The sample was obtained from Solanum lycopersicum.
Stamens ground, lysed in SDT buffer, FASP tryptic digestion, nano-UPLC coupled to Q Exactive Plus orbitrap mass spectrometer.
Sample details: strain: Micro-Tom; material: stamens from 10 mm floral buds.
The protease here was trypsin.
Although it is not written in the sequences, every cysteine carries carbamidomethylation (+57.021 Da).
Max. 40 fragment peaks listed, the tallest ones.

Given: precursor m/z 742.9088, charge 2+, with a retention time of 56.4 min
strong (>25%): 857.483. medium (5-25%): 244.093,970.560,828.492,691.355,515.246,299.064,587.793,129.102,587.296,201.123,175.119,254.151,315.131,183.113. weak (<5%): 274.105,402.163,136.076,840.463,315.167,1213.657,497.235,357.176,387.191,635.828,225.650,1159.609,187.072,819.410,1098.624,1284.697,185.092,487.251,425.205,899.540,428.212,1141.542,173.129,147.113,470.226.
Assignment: ISADQLPTQSGIVR
ID confidence: 90%
Chemical formula: C63H109N19O22
Calculated monoisotopic mass: 1483.7995 Da
Precursor mass error: +2.4 ppm
Share of listed intensity explained: 72%
Backbone bonds with an ion: 6 of 13
Protein match: Transcription elongation factor spt6 (LOC101250941, A0A3Q7IL31)
Order not fixed by the main ion series: I1-S2, P7-V13
What each peak is:
m/z 175.12: y1
m/z 857.48: y8
m/z 970.56: y9
m/z 1098.62: y10
m/z 1213.66: y11
m/z 1284.70: y12
m/z 201.12: b2
m/z 387.19: b4
m/z 515.25: b5
m/z 840.46: y8-NH3
m/z 183.11: b2-H2O
m/z 254.15: b3-H2O
m/z 497.24: b5-H2O
m/z 173.13: a2
m/z 487.25: a5
m/z 187.07: internal-AD
m/z 244.09: internal-DQ
m/z 274.11: internal-SAD
m/z 315.13: internal-ADQ
m/z 357.18: internal-DQL
m/z 402.16: internal-SADQ
m/z 428.21: internal-ADQL